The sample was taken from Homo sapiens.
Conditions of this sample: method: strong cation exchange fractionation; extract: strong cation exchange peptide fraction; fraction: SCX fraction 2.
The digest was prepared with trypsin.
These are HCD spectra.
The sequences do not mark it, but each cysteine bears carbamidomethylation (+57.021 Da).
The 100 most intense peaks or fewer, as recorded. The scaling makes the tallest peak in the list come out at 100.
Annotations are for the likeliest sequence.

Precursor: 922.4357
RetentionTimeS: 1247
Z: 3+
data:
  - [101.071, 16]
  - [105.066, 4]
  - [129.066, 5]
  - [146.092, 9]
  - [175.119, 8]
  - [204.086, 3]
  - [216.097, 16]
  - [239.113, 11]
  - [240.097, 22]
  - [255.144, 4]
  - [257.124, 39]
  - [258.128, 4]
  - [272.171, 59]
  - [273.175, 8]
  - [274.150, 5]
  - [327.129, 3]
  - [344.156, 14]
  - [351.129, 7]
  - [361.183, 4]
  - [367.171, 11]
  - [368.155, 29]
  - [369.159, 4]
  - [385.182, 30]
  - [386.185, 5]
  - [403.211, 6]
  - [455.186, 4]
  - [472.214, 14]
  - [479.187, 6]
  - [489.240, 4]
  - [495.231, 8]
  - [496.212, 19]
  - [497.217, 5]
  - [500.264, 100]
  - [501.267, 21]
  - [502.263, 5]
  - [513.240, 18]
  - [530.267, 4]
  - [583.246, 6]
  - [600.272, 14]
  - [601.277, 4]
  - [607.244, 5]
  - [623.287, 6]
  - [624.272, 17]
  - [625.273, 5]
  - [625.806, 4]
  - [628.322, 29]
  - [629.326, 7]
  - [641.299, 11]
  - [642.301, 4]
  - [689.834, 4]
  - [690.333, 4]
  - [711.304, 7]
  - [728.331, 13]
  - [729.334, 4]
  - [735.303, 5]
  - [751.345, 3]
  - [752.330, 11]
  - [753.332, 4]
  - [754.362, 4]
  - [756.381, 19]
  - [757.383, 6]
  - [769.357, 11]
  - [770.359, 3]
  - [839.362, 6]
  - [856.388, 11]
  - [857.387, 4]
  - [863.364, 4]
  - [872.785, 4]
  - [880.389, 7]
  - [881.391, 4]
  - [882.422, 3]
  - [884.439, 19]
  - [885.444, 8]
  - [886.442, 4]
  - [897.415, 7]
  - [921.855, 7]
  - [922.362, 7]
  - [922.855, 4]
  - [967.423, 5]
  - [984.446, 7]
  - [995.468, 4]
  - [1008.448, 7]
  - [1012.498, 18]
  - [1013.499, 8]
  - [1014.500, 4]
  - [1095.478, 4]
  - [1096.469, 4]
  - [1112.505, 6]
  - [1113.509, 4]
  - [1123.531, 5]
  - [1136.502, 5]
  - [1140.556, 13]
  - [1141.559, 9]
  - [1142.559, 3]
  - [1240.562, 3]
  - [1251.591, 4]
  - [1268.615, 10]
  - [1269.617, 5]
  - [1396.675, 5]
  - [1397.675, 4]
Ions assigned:
  175.119 y1+
  272.171 y2+
  403.211 y3+
  500.264 y4+
  628.322 y5+
  756.381 y6+
  884.439 y7+
  1012.498 y8+
  1140.556 y9+
  1268.615 y10+
  1396.675 y11+
  216.097 b2+
  344.156 b3+
  472.214 b4+
  600.272 b5+
  728.331 b6+
  856.388 b7+
  984.446 b8+
  1112.505 b9+
  1240.562 b10+
  255.144 y2-NH3+
  995.468 y8-NH3+
  1123.531 y9-NH3+
  1251.591 y10-NH3+
  754.362 y12-NH3++
  882.422 y14-NH3++
  327.129 b3-NH3+
  455.186 b4-NH3+
  583.246 b5-NH3+
  711.304 b6-NH3+
  839.362 b7-NH3+
  967.423 b8-NH3+
  1095.478 b9-NH3+
  257.124 int(QQ)
  385.182 int(QQQ)
  513.240 int(QQQQ)
  101.071 Q immonium
  258.128 int(QQ) M+1
  273.175 y2+ M+1
  386.185 int(QQQ) M+1
  501.267 y4+ M+1
  601.277 b5+ M+1
  629.326 y5+ M+1
  729.334 b6+ M+1
  757.383 y6+ M+1
  857.387 b7+ M+1
  885.444 y7+ M+1
  886.442 y7+ M+2
  1013.499 y8+ M+1
  1014.500 y8+ M+2
  1113.509 b9+ M+1
  1141.559 y9+ M+1
  1142.559 y9+ M+2
  1269.617 y10+ M+1
  1397.675 y11+ M+1
Best match: SQQQQQQQQQQQQQQQQQPMPR with an M+1 precursor
Est. probability: 0.90
Other contenders: n/a
Mods: none
Elemental formula: C109H178N42O41S
Matched intensity: 67%
Bond coverage: 20 of 21
Organism: Homo sapiens
Residues the ladder does not order: S1-Q2